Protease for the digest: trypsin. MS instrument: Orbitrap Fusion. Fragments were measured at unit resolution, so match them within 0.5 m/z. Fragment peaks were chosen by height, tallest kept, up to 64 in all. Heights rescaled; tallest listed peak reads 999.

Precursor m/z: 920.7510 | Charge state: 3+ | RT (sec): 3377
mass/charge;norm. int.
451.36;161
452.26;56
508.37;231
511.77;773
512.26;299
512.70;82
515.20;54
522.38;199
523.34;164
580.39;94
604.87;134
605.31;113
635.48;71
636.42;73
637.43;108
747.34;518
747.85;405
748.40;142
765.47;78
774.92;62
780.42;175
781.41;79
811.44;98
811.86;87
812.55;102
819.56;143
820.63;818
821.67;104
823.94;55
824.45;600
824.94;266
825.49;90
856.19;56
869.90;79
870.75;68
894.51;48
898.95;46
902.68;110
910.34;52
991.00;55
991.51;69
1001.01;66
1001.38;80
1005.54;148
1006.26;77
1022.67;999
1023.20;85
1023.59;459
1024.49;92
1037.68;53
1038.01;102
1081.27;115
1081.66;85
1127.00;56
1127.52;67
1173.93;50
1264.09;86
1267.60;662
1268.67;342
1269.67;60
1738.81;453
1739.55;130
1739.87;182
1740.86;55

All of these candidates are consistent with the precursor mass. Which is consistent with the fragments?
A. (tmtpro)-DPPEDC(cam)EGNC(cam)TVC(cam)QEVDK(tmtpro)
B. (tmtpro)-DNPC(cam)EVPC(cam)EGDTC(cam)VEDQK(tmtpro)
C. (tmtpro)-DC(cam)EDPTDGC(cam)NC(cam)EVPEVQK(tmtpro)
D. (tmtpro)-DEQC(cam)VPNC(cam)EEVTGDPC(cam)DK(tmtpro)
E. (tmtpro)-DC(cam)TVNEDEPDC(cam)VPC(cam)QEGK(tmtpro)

Candidate E, (tmtpro)-DC(cam)TVNEDEPDC(cam)VPC(cam)QEGK(tmtpro). The number of matched b and y ions is 1 for A, 2 for B, 7 for C, 1 for D and 15 for E.

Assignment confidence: near certain, 99%
Labelled peaks:
* 1022.67 = y6+
* 820.63 = b11++
* 511.77 = y6++
* 1267.60 = b8+
* 747.34 = y10++
* 1738.81 = b12+
* 1268.67 = b8+ isotope
* 508.37 = y2+
* 780.42 = b4+
* 451.36 = y1+
* 1005.54 = b6-H2O+ or y6-NH3+
* 637.43 = y3+
* 811.44 = b11-H2O++
* 580.39 = b2+
* 781.41 = b4+ isotope
* 765.47 = y4+
* 1127.00 = b16++
* 452.26 = y1+ isotope
* 991.00 = y14++
* 894.51 = b5+